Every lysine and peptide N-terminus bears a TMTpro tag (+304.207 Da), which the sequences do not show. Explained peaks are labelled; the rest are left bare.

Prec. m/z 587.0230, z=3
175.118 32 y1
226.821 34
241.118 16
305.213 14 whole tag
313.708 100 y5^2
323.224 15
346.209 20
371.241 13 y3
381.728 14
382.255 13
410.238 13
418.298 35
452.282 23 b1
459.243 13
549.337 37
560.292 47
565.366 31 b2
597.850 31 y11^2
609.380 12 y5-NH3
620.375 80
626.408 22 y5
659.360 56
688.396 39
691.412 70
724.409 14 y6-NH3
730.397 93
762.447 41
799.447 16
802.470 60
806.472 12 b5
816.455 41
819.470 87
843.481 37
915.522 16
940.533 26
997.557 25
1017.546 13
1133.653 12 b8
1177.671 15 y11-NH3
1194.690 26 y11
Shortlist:
* FLPGSLVDVRPVR: 99%
Modified residues: only the fixed ones
Precursor error: -0.3 ppm
Explained intensity: 27%
Observed mass: 1758.047 Da

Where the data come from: The peptides result from digestion with trypsin. Which instrument? Orbitrap Fusion Lumos.